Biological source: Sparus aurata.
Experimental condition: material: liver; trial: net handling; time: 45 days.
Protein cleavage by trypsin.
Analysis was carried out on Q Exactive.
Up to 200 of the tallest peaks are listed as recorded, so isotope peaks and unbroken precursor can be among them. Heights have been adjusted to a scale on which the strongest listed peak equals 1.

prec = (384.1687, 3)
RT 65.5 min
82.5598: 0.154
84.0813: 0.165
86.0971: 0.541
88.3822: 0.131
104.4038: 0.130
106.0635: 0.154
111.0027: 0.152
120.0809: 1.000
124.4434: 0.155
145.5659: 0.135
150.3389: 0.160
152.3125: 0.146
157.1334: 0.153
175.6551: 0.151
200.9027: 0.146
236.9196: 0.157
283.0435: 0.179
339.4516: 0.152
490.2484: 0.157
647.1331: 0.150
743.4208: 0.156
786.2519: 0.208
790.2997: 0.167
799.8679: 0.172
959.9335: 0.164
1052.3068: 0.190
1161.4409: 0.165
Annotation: 790.2997 (b8)
Proposed sequence: TDGWTDGGWR
Conf.: 0.60